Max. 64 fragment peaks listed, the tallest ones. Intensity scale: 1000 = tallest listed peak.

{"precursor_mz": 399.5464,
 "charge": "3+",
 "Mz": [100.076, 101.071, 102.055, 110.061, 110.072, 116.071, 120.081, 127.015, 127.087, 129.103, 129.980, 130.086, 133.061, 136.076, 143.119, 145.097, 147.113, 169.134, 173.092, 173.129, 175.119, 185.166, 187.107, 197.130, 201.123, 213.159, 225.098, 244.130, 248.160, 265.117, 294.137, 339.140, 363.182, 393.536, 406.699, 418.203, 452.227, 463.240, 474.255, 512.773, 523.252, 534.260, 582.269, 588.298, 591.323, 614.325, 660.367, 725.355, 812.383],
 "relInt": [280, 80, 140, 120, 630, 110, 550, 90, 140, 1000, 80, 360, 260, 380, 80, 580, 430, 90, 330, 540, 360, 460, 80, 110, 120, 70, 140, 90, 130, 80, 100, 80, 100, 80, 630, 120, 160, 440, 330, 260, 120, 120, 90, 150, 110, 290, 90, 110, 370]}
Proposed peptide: ATVISHNPETK
Confidence: 99%
Formula: C51H85N15O18; Monoisotopic mass: 1195.6197 Da; Share of listed intensity explained: 67%; Bonds covered: 8 of 10; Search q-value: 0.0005; Measured neutral mass: 1195.617 Da; Peptide ends: one end was not made by the enzyme; Order taken from the database: A1-T2, P8-E9
Peak annotations: {"102.055": "immonium E", "110.072": "immonium H", "116.071": "y2-NH3++", "129.103": "y1-H2O", "130.086": "y1-NH3", "145.097": "a2", "147.113": "y1", "173.092": "b2", "173.129": "int(TV-CO)", "185.166": "int(VI-CO)", "201.123": "int(TV)", "213.159": "int(VI)", "225.098": "int(SH)", "248.160": "y2", "339.140": "int(SHN)", "363.182": "y6++", "406.699": "y7++", "452.227": "int(ISHN)", "463.240": "y8++", "474.255": "y4", "512.773": "y9++", "588.298": "y5", "591.323": "b6-H2O", "725.355": "y6", "812.383": "y7"}

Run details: Organism of origin: Mus musculus. Sample conditions: material: brain. Protein digestion was performed with trypsin. Acquired on Q Exactive.